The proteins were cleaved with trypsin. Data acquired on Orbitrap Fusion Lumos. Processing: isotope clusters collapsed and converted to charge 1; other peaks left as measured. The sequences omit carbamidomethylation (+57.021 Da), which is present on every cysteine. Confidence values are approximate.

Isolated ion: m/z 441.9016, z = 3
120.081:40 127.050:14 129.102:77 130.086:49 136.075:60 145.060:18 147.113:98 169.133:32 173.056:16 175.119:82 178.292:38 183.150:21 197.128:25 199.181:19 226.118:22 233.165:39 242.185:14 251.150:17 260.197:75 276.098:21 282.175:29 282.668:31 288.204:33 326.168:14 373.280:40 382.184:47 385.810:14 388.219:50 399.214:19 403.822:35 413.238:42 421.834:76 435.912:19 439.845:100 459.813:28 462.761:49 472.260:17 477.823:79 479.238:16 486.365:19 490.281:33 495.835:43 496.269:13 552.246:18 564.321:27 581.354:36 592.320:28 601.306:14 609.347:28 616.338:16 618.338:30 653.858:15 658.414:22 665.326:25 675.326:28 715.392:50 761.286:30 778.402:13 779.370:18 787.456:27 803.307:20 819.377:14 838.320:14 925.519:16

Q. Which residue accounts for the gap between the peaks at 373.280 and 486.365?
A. Delta = 113.085; match: leucine or isoleucine (L/I) (residue mass 113.084).

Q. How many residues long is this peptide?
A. Its length is 12 residues.

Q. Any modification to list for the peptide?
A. No, there is none to report.

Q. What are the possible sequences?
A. DGNLHEGDIILK
ID confidence: near certain, 99%

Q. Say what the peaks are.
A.
y1-H2O	129.102
y1-NH3	130.086
a2	145.060
y1	147.113
b2	173.056
y2-H2O	242.185
y2	260.197
y3	373.280
y8++	462.761
y4	486.365
y6	658.414
y7	787.456

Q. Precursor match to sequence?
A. Calc. m/z 441.9016, error 0.0 ppm.

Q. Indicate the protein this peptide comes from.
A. Tight junction protein 2 (TJP2, Q9UDY2, Homo sapiens), residues 341 to 352; it is shared, with other genes numbering 1.

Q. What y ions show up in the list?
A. y1, y2, y3, y4, y6, y7 and y8.

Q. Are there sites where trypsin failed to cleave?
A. None were missed.